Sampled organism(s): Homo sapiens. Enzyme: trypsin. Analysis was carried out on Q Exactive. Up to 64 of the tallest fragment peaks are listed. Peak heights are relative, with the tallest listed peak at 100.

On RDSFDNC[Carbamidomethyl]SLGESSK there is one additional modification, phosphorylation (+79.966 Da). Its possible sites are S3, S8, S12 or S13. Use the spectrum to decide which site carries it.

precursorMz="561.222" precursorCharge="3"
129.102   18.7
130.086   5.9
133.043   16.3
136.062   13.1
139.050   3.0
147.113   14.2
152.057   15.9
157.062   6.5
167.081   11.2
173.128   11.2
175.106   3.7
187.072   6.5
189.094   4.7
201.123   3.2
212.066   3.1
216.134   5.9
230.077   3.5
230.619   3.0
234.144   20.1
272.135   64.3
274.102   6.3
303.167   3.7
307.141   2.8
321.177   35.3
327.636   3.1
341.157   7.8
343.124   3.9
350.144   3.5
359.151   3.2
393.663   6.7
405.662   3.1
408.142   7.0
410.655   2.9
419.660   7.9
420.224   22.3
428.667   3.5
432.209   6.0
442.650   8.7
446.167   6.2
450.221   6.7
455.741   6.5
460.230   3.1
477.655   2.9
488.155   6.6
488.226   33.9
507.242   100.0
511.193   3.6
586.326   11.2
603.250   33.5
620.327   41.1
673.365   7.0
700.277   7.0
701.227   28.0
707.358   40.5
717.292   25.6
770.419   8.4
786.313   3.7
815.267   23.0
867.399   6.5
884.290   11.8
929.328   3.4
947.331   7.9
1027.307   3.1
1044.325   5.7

Agreement with b5 at 701.227, y7 at 707.358 and b6 at 815.267 is found for S3 but not for S8. What is seen for y5 at 507.242, y6 at 620.327 and y7 at 707.358 fits S3 and does not fit S12. Putting the modification on S3 matches y5 at 507.242, y6 at 620.327 and y7 at 707.358; putting it on S13 does not. The position is S3, as in RDS[Phospho]FDNC[Carbamidomethyl]SLGESSK.

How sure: 99%
What each peak is: y1-H2O (129.102), y1-NH3 (130.086), imm C(cam) (133.043), y1 (147.113), int(SL-CO) (173.128), int(GE) (187.072), int(SL) (201.123), y2-H2O (216.134), int(DN) (230.077), y2 (234.144), b2 (272.135), int(GES) (274.102), y3-H2O (303.167), y3 (321.177), b3-H3PO4 (341.157), b6-H3PO4²⁺ (359.151), b6²⁺ (408.142), y4-H2O (432.209), y4 (450.221), b7²⁺ (488.155), b4-H3PO4 (488.226), y5 (507.242), b5-H3PO4 (603.250), y6 (620.327), b5 (701.227), y7 (707.358), b6-H3PO4 (717.292), b6 (815.267), y8 (867.399), b8-H2O (1044.325)